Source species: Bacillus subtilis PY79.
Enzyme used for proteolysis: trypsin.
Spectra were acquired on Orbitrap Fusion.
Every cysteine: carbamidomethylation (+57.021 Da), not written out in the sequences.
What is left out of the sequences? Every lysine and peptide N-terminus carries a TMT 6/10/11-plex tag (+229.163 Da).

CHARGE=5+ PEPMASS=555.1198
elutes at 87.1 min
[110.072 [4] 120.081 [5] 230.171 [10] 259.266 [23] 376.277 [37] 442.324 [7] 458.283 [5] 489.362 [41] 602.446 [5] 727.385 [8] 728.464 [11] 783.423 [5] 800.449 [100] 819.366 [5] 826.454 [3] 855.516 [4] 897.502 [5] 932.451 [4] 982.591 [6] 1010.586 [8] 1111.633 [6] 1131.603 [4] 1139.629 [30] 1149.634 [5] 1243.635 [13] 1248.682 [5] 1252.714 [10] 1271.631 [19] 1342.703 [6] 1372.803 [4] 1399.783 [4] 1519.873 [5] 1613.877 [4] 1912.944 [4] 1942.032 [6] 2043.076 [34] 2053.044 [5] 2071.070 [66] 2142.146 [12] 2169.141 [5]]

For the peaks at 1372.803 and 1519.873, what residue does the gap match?
Gap of 147.070 observed, consistent with residue mass 147.068 for phenylalanine (F).

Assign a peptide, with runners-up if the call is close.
{"IREGDPLEIFVDRDGEVILK": "99%"}

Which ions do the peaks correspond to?
376.277 [y1]; 489.362 [y2]; 602.446 [y3]; 1372.803 [y10]; 1519.873 [y11]; 800.449 [b5]; 897.502 [b6]; 1010.586 [b7]; 1139.629 [b8]; 1252.714 [b9]; 1399.783 [b10]; 1613.877 [b12]; 1942.032 [b15]; 2071.070 [b16]; 783.423 [b5-NH3]; 2053.044 [b16-H2O]; 982.591 [a7]; 1111.633 [a8]; 2043.076 [a16]; 120.081 [Imm-F]; 230.171 [intact tag]

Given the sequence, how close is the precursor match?
With a calculated m/z of 555.1200, the error comes to -0.3 ppm.

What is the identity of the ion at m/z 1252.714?
m/z 1252.714 is b9: the first 9 residues (IREGDPLEI), charge 1+.

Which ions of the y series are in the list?
y1, y2, y3, y10 and y11.

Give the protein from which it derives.
Stage V sporulation protein T (spoVT, P37554), residues 28 to 47.